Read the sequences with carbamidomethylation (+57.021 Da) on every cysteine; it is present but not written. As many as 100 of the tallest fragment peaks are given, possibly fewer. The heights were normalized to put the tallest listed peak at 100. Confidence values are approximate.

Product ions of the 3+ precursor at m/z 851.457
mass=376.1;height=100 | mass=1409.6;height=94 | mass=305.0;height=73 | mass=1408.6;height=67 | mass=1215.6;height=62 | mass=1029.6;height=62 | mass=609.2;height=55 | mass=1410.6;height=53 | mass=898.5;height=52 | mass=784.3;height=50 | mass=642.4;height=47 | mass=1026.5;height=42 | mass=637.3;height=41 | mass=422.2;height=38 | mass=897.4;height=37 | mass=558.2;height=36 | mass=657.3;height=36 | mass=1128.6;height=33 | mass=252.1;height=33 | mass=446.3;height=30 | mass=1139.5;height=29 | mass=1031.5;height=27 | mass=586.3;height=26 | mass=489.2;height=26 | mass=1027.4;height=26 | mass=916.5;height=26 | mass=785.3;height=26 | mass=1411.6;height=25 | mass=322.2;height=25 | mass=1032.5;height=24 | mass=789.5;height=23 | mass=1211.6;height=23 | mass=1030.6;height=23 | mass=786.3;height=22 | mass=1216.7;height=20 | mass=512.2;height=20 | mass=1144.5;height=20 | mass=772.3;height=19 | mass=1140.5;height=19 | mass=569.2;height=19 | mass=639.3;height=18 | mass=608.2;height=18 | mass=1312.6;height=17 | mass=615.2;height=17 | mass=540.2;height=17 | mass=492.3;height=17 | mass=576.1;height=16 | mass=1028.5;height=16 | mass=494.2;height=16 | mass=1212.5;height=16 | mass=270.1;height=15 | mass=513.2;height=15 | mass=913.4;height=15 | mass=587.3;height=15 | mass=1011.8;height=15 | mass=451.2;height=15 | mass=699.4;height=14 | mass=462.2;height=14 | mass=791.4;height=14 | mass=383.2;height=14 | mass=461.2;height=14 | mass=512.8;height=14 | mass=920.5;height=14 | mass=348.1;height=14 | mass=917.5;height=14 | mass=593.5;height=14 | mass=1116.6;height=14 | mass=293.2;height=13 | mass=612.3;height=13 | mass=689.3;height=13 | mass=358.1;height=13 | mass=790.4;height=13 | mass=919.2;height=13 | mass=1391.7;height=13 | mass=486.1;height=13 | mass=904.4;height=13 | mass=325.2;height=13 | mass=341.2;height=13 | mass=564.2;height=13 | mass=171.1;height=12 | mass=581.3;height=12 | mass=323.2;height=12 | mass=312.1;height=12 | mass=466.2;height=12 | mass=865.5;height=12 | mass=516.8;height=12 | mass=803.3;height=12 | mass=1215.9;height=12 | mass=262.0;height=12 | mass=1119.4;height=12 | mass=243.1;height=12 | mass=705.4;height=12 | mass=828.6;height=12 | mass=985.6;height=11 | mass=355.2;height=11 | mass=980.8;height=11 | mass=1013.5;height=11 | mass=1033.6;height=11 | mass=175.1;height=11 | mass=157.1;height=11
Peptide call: KLGFPVFNQIPTALEIFGEEFR 0.99
PTMs: none | Formula: C122H182N28O32 | Calculated mass: 2551.3475 Da | Explained intensity: 26% | Backbone bonds with an ion: 13 of 21 | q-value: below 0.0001 | Source protein: Dihydropteroate synthase (Tery_0697, Q118E2) | Taxon: Trichodesmium erythraeum | Order taken from the database: K1-F4, P5-V6, N8-Q9, P11-A13, G18-E19
Assignments:
m/z 175.1: y1
m/z 322.2: y2
m/z 451.2: y3
m/z 637.3: y5
m/z 784.3: y6
m/z 897.4: y7
m/z 1026.5: y8
m/z 1139.5: y9
m/z 1408.6: y12
m/z 446.3: b4
m/z 642.4: b6
m/z 789.5: b7
m/z 1031.5: b9
m/z 1144.5: b10
m/z 828.6: b15 2+
m/z 157.1: y1-H2O
m/z 1391.7: y12-NH3
m/z 1013.5: b9-H2O
m/z 1116.6: b20 2+ or a10
m/z 785.3: y6 isotope
m/z 790.4: b7 isotope
m/z 1027.4: y8 isotope
m/z 1140.5: y9 isotope

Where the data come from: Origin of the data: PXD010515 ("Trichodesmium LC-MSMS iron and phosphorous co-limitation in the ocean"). Derived from Trichodesmium erythraeum IMS101. Sample conditions: strain: IMS101. The protease used was trypsin. Spectra from Orbitrap Fusion. MS2 resolution: low (0.5 m/z tolerance).